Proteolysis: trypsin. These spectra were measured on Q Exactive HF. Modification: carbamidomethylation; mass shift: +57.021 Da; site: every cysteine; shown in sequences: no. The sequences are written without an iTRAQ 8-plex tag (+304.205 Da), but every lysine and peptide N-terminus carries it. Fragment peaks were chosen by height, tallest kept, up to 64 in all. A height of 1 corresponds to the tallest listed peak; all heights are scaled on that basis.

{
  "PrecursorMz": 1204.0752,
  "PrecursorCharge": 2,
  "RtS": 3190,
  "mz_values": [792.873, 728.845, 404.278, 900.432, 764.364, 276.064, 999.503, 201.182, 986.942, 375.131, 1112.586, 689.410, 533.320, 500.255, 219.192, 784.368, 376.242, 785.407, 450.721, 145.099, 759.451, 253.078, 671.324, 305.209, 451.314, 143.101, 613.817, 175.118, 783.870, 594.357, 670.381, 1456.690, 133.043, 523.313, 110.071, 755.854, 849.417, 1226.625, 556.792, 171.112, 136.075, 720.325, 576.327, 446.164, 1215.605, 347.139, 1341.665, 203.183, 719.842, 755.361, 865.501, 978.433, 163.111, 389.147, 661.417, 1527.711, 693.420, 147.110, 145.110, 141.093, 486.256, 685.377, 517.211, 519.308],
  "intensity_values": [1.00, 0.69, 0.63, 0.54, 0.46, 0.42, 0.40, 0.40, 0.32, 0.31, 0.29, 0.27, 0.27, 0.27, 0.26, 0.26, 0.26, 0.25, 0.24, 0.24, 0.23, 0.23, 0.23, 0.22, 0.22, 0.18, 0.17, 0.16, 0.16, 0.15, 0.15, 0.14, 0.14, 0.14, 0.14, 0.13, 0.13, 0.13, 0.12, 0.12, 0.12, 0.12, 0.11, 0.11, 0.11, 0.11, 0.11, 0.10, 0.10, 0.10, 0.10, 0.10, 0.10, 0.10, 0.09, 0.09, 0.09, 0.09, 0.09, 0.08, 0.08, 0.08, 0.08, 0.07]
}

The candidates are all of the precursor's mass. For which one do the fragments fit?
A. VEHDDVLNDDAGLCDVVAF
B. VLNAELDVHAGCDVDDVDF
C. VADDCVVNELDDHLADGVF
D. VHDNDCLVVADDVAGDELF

A fits best. Matched b and y ions by option: 17 for A, 1 for B, 1 for C and 1 for D.

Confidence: near certain, 99%
Fragment annotation:
mz,ion
110.07,immonium H
133.04,immonium C(cam)
171.11,GL internal
276.06,CD internal
375.13,CDV internal
389.15,LCD internal
404.28,b1+
533.32,b2+
670.38,b3+
671.32,b9++
719.84,b10-H2O++
720.33,b10-NH3++
728.85,b10++
755.36,b11-H2O++
755.85,b11-NH3++
764.36,b11++
783.87,b12-H2O++
784.37,b12-NH3++
785.41,b4+
792.87,b12++
849.42,b13++
900.43,b5+
978.43,b15-NH3++
986.94,b15++
999.50,b6+
1112.59,b7+
1226.63,b8+
1341.67,b9+
1456.69,b10+
1527.71,b11+